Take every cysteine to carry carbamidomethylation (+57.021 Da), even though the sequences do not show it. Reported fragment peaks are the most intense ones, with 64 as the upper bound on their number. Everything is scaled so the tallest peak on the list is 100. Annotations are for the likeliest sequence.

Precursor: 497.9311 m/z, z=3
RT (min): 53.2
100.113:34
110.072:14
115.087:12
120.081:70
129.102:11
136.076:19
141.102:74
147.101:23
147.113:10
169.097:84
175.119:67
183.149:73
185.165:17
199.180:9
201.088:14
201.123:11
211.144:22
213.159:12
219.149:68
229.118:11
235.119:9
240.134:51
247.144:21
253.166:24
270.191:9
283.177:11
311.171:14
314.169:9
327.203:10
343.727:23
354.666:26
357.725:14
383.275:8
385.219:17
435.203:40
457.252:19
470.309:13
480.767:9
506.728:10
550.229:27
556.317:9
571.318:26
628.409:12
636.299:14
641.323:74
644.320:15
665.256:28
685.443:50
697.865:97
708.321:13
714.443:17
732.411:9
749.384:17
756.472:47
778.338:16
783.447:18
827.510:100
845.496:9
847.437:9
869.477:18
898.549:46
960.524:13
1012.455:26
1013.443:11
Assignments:
m/z 175.119: y1 +R
m/z 435.203: y3 +ME
m/z 550.229: y4 +D
m/z 665.256: y5 +D
m/z 778.338: y6 +L
m/z 1012.455: y8 +PH
m/z 506.728: y8^2
m/z 641.323: y10^2 +LR
m/z 697.865: y11^2 +L
m/z 211.144: b2 +PL
m/z 714.443: b6
m/z 357.725: b6^2
m/z 183.149: a2
m/z 383.275: int(LLR)
m/z 110.072: H immonium
Shortlist:
* PLLRPHLDDMER (prob. 0.99)
PTMs: none
Molecular formula: C64H106N20O19S
Intensity explained: 31%
Cleavages seen: 8 of 11
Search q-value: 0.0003
Protein match: Dynein gamma chain, flagellar outer arm (ODA2, Q39575)
Location: 721-732
Protein's organism: Chlamydomonas reinhardtii
Observed mass: 1490.771 Da

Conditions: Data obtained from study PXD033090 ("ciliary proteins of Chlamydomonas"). The sample was sourced from Chlamydomonas reinhardtii. The sample: strain: 21gr (CC-1690, mt+); genotype: wild type; material: cilia. The sample was digested using trypsin. Instrument: Q Exactive HF, HCD.